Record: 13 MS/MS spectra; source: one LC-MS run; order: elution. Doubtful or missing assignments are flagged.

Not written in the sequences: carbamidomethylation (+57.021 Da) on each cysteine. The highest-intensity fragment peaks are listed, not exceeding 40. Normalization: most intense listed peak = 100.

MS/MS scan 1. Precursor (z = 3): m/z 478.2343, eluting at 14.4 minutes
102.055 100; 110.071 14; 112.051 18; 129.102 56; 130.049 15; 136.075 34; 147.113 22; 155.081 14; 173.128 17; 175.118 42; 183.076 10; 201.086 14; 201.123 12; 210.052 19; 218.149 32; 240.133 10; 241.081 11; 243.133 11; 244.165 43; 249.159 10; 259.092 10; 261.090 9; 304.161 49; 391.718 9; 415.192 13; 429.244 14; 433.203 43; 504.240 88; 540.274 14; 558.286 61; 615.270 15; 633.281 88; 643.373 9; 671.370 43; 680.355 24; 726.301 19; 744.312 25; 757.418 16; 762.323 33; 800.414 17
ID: KSQAE(+14.02)LEEAEER (0.75)
Measured neutral mass: 1431.681 Da
What each peak is:
  102.055 imm(E)
  175.118 y(1)
  183.076 internal-EA-18
  201.086 internal-EA
  241.081 internal-EE-18
  243.133 internal-LE
  259.092 internal-EE
  304.161 y(2)
  415.192 y(3)-18
  433.203 y(3)
  504.240 y(4)
  540.274 b(5)-18
  558.286 b(5)
  615.270 y(5)-18
  633.281 y(5)
  643.373 a(6)
  671.370 b(6)
  744.312 y(6)-18
  762.323 y(6)
  800.414 b(7)

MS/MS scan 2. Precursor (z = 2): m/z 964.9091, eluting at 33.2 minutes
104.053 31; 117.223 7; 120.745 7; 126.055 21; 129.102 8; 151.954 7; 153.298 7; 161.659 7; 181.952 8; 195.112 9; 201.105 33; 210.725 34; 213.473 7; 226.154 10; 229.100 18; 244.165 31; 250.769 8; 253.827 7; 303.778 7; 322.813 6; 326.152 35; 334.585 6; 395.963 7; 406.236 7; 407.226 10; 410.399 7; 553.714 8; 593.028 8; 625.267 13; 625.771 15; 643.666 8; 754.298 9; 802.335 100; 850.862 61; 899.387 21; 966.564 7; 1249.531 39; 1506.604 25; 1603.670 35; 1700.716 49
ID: MPPPPCPP(+15.99)GCPSACYPK (0.35)
Measured neutral mass: 1927.804 Da
What each peak is:
  104.053 imm(M)
  129.102 y(1)-18
  195.112 internal-PP
  201.105 a(2)
  226.154 y(2)-18
  229.100 b(2)
  244.165 y(2)
  326.152 b(3)
  407.226 y(3)
  625.267 y(11)^2+
  625.771 y(11)^2+ M+1
  802.335 y(14)^2+
  850.862 y(15)^2+
  899.387 y(16)^2+
  1249.531 y(11)
  1506.604 y(13)
  1603.670 y(14)
  1700.716 y(15)

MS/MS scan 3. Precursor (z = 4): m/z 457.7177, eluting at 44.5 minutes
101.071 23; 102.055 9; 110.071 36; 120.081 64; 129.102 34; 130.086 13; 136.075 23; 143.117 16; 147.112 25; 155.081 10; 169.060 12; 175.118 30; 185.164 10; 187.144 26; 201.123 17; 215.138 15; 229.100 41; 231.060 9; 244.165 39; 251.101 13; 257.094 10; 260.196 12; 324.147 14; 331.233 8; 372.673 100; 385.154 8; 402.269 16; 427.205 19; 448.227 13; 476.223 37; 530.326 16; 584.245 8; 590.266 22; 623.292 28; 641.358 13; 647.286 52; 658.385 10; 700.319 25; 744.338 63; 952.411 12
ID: EGGIHFVDDLPGYHDR selected as M+1 (0.90)
PTMs: none
Share of listed intensity explained: 57%
Measured neutral mass: 1826.842 Da (M+1 peak)
What each peak is:
  102.055 a(1)
  110.071 imm(H)
  120.081 imm(F)
  136.075 imm(Y)
  155.081 internal-PG
  169.060 b(2)-18
  175.118 y(1)
  231.060 internal-DD
  324.147 y(5)^2+
  372.673 y(6)^2+
  427.205 y(3)
  476.223 b(5)-18
  590.266 y(4)
  623.292 b(6)-18
  647.286 y(5)
  744.338 y(6)
  952.411 b(9)-18

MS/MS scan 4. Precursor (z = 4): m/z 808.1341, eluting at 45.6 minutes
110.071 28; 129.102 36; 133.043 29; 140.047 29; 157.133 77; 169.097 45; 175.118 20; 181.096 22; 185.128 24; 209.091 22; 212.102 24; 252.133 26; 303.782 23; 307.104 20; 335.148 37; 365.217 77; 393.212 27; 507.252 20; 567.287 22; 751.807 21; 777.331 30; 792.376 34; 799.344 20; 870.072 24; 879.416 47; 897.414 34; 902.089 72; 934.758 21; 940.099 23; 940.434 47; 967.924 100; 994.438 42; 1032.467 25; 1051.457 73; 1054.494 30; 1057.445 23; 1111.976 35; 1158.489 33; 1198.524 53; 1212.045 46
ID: EPAINPAISICKPGLDEHQTCGPYNQYR selected as M+1 (0.90)
PTMs: only the fixed ones
Share of listed intensity explained: 39%
Measured neutral mass: 3228.507 Da (M+1 peak)
What each peak is:
  110.071 imm(H)
  133.043 imm(C(cam))
  175.118 y(1)
  209.091 b(2)-18
  393.212 b(4)-18
  507.252 b(5)-18
  897.414 y(7)
  902.089 y(23)^3+
  940.099 y(24)^3+
  940.434 y(24)^3+ M+1
  967.924 y(16)^2+
  1057.445 y(8)
  1111.976 y(18)^2+
  1158.489 y(9)
  1212.045 y(20)^2+

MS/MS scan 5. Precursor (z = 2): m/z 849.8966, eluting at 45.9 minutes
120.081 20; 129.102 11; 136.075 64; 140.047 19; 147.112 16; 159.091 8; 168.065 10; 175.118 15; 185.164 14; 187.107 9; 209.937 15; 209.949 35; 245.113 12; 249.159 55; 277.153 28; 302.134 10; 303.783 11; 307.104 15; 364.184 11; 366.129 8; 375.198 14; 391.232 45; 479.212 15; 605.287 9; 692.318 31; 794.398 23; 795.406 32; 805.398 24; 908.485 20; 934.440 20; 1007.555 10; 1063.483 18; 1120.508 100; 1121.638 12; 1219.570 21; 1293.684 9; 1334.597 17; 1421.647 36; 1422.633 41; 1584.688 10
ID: LYSDVGEELSTEAER selected as M+1 (0.99)
PTMs: none
Share of listed intensity explained: 57%
Measured neutral mass: 1697.779 Da (M+1 peak)
What each peak is:
  136.075 imm(Y)
  175.118 y(1)
  249.159 a(2)
  277.153 b(2)
  302.134 internal-SDV
  364.184 b(3)
  366.129 internal-YSD
  375.198 y(3)
  479.212 b(4)
  605.287 y(5)
  692.318 y(6)
  805.398 y(7)
  934.440 y(8)
  1063.483 y(9)
  1120.508 y(10)
  1219.570 y(11)
  1334.597 y(12)
  1421.647 y(13)
  1584.688 y(14)

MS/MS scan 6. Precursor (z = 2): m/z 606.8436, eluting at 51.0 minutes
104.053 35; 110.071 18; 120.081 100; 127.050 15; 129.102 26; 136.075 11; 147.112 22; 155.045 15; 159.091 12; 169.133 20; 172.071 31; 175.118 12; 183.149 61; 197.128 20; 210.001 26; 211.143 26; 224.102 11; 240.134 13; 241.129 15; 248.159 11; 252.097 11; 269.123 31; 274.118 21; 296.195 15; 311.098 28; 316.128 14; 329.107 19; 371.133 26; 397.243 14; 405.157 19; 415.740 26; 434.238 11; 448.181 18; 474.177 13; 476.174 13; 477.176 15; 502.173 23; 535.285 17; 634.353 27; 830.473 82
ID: GNPLPVVTWTK selected as M+1 (0.99)
PTMs: none
Share of listed intensity explained: 39%
Measured neutral mass: 1211.673 Da (M+1 peak)
What each peak is:
  129.102 y(1)-18
  147.112 y(1)
  155.045 b(2)-17
  159.091 imm(W)
  172.071 b(2)
  241.129 a(3)
  248.159 y(2)
  252.097 b(3)-17
  269.123 b(3)
  296.195 internal-PVV
  397.243 internal-PVVT
  415.740 y(7)^2+
  434.238 y(3)
  535.285 y(4)
  634.353 y(5)
  830.473 y(7)

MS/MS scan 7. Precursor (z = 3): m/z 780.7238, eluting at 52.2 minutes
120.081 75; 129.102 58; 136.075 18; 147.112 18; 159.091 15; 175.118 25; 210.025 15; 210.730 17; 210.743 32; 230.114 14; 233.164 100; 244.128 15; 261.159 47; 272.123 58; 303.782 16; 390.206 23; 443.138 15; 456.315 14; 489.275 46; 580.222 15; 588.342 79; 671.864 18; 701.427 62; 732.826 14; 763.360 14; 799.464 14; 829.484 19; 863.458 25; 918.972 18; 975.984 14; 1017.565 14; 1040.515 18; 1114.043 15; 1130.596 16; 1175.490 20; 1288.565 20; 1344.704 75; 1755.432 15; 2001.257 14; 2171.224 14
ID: no confident match
Measured neutral mass: 2339.150 Da

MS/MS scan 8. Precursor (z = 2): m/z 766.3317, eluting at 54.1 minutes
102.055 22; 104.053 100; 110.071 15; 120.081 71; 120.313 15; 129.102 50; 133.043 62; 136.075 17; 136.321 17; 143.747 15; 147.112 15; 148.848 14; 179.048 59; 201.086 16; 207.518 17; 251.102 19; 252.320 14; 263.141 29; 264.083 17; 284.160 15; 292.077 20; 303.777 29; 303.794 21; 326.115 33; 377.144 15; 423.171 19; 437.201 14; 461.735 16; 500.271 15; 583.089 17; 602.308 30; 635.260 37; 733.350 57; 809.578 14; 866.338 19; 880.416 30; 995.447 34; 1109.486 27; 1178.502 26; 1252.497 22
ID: KVTDSAMFDNCML (0.99)
PTMs: only the fixed ones
Precursor mass error: -1.8 ppm
Share of listed intensity explained: 52%
Measured neutral mass: 1530.649 Da
Specificity: one end was not made by the enzyme
What each peak is:
  104.053 imm(M)
  120.081 imm(F)
  133.043 imm(C(cam))
  263.141 y(2)
  264.083 internal-CM-28
  292.077 internal-CM
  377.144 internal-FDN
  423.171 y(3)
  602.308 b(6)
  635.260 b(11)^2+
  733.350 b(7)
  880.416 b(8)
  995.447 b(9)
  1109.486 b(10)
  1252.497 b(11)-17

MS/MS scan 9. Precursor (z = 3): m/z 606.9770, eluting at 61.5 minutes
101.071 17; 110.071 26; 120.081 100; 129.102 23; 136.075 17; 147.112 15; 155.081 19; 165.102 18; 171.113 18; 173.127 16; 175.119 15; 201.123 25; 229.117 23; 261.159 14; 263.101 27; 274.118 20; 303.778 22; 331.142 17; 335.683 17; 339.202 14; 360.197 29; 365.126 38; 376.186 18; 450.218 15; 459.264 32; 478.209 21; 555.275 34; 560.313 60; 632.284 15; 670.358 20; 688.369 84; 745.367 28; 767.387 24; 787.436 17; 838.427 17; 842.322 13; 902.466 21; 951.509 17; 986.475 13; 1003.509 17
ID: FCGLPGLATDVQTVANR (0.99)
PTMs: only the fixed ones
Precursor mass error: -0.1 ppm
Share of listed intensity explained: 69%
Measured neutral mass: 1817.909 Da
Specificity: one end was not made by the enzyme
What each peak is:
  101.071 imm(Q)
  120.081 imm(F)
  155.081 internal-PG
  171.113 internal-GL
  173.127 internal-TV-28
  175.119 y(1)
  201.123 internal-TV
  331.142 internal-CGL
  335.683 y(6)-18^2+
  339.202 internal-PGLA
  360.197 y(3)
  365.126 b(3)
  450.218 a(4)
  459.264 y(4)
  478.209 b(4)
  555.275 internal-PGLATD
  560.313 y(5)
  632.284 b(6)
  670.358 y(6)-18
  688.369 y(6)
  745.367 b(7)
  787.436 y(7)
  902.466 y(8)
  1003.509 y(9)

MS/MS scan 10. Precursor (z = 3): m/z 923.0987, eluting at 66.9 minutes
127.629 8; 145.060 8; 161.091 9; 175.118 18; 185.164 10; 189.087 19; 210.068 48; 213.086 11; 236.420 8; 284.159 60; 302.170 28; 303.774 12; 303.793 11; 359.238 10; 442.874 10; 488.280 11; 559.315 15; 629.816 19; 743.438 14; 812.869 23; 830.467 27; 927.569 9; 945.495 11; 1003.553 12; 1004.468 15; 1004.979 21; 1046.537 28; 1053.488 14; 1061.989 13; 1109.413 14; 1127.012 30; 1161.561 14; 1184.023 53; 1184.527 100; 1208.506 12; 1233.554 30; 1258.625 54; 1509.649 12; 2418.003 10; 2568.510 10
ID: TSLVDEDGNVIATGDPDTDSAIAEAIR plus a sodium ion in place of a proton (+21.982 Da), site not determined (0.90)
Measured neutral mass: 2766.274 Da
What each peak is:
  161.091 a(2)
  175.118 y(1)
  189.087 b(2)
  213.086 internal-PD
  284.159 b(3)-18
  302.170 b(3)
  359.238 y(3)
  488.280 y(4)
  559.315 y(5)
  629.816 y(12)^2+
  743.438 y(7)
  812.869 y(16)^2+
  830.467 y(8)
  945.495 y(9)
  1004.468 y(20)^2+
  1046.537 y(10)
  1053.488 y(21)-17^2+
  1061.989 y(21)^2+
  1161.561 y(11)
  1184.023 y(23)^2+
  1184.527 y(23)^2+ M+1
  1233.554 y(24)^2+
  1258.625 y(12)
  1509.649 b(15)

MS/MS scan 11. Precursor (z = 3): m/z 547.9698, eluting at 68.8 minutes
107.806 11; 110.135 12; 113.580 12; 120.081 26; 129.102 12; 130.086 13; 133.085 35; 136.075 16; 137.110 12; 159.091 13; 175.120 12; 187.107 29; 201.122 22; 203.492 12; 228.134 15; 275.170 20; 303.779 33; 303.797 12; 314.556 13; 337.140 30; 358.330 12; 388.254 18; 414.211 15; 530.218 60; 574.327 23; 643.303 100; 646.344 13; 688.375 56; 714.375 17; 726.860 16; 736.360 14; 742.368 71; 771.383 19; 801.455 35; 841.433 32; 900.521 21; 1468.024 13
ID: RDEELVVLNWLGAK (0.99)
PTMs: none
Precursor mass error: -0.6 ppm
Share of listed intensity explained: 61%
Measured neutral mass: 1640.888 Da
Specificity: one end was not made by the enzyme
What each peak is:
  129.102 y(1)-18
  130.086 y(1)-17
  159.091 imm(W)
  201.122 y(2)-17
  228.134 internal-LN
  275.170 y(3)
  388.254 y(4)
  414.211 internal-LNW
  530.218 b(4)
  574.327 y(5)
  643.303 b(5)
  688.375 y(6)
  714.375 a(6)
  742.368 b(6)
  801.455 y(7)
  841.433 b(7)
  900.521 y(8)

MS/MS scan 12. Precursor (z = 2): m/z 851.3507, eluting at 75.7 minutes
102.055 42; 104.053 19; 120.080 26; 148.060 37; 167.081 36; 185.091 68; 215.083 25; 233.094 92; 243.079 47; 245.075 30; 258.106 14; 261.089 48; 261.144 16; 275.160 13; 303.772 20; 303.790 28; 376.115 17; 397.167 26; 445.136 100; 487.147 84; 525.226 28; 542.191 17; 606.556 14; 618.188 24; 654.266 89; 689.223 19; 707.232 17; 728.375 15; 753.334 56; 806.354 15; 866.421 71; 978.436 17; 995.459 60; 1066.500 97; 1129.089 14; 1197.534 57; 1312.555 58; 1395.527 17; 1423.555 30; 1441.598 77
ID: no confident match
Measured neutral mass: 1700.687 Da

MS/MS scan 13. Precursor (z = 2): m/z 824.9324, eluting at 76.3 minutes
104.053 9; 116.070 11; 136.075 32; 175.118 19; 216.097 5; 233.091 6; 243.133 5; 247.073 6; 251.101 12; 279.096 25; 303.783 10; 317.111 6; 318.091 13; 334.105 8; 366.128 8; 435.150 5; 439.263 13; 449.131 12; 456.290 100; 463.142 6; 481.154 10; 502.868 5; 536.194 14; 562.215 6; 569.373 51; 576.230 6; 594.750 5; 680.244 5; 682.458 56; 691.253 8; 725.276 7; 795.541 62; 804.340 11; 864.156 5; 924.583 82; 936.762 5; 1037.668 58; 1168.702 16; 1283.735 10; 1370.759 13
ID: YDSDMLELLLPAIR (0.99)
PTMs: none
Precursor mass error: -2.4 ppm
Share of listed intensity explained: 85%
Measured neutral mass: 1647.850 Da
Specificity: one end was not made by the enzyme
What each peak is:
  104.053 imm(M)
  136.075 imm(Y)
  175.118 y(1)
  243.133 internal-LE
  247.073 internal-DM
  251.101 a(2)
  279.096 b(2)
  318.091 internal-DSD
  334.105 internal-SDM
  366.128 b(3)
  439.263 y(4)-17
  449.131 internal-DSDM
  456.290 y(4)
  463.142 b(4)-18
  481.154 b(4)
  569.373 y(5)
  682.458 y(6)
  725.276 b(6)
  795.541 y(7)
  924.583 y(8)
  1037.668 y(9)
  1168.702 y(10)
  1283.735 y(11)
  1370.759 y(12)

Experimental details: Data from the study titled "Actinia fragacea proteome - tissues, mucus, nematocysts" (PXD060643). The sample originates from Actinia fragacea. Conditions of this sample: extract: SDT buffer protein extract, trypsin digest. Digest: trypsin. The instrument was Q Exactive HF, and the fragmentation method was HCD.